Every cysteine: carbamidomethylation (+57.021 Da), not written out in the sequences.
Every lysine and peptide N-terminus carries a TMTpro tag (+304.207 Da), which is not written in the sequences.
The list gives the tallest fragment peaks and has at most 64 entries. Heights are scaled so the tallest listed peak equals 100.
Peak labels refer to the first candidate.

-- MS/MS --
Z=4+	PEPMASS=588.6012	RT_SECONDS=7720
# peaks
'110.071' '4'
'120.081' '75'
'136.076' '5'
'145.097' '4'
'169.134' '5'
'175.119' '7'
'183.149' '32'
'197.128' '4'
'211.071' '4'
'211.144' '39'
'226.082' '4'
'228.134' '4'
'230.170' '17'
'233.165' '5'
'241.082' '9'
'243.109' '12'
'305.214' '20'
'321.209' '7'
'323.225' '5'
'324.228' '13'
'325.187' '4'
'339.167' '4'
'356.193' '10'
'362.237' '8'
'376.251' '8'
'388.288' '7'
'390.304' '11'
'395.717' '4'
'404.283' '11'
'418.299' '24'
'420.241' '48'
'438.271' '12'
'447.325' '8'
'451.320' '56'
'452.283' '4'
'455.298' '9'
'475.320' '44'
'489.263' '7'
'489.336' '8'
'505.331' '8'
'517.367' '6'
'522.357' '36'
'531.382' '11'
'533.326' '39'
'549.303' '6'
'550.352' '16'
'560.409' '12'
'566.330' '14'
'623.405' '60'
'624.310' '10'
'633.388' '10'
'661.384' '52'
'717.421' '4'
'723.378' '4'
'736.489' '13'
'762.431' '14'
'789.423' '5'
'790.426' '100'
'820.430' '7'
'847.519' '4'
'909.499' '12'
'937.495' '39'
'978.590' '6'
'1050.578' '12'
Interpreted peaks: 451.320 is y1 +K | 522.357 is y2 +A | 623.405 is y3 +T | 736.489 is y4 +I | 978.590 is y6 +NQ | 420.241 is b1 +D | 533.326 is b2 +L | 661.384 is b3 +Q | 790.426 is b4 +E | 937.495 is b5 +F | 1050.578 is b6 +I | 847.519 is y5-17 | 505.331 is a2 | 633.388 is a3 | 762.431 is a4 | 909.499 is a5 | 183.149 is internal-IP-28 | 211.144 is internal-IP | 228.134 is internal-IN | 243.109 is internal-NQ | 324.228 is internal-IPL | 356.193 is internal-INQ | 438.271 is internal-PLIN | 566.330 is internal-PLINQ | 120.081 is imm(F) | 305.214 is intact tag
Sequence: DLQEFIPLINQITAK
Match confidence: 99%
Explained intensity: 70% | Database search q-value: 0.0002 | Source protein: Exportin-T (Xpot, Q9CRT8) | Organism: Mus musculus | Precursor neutral mass: 2350.376 Da | Order not fixed by the main ion series: P7-I9, N10-Q11

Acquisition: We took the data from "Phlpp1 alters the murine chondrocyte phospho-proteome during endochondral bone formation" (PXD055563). Taxonomy: Mus musculus. The peptides result from digestion with trypsin. Acquired on Orbitrap Fusion Lumos.